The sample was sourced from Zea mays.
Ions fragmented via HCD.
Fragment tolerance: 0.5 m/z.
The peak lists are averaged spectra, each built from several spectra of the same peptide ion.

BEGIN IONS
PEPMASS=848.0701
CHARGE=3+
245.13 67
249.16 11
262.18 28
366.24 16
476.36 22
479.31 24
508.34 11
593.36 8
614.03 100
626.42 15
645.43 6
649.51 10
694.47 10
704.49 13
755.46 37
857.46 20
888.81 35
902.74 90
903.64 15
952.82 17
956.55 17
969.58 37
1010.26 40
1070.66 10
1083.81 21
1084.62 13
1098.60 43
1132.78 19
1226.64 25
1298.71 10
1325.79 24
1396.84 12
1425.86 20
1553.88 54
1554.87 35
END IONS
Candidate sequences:
1) GRHQFETIEQVVEHIQSFDQD (99%)
Modified residues: none; Theoretical neutral mass: 2541.1884 Da; Explained intensity: 73%; Backbone bonds with an ion: 12 of 20
Ion assignments:
262.18,y2
479.31,b4
626.42,b5
755.46,b6
969.58,b8
1098.60,b9
1226.64,b10
614.03,b10++
1325.79,b11
1553.88,b13
902.74,b15++
1010.26,b17++
1083.81,b18++
245.13,y2-NH3
593.36,y5-H2O
1298.71,y11-H2O
1070.66,a9
1396.84,a12
1554.87,b13 isotope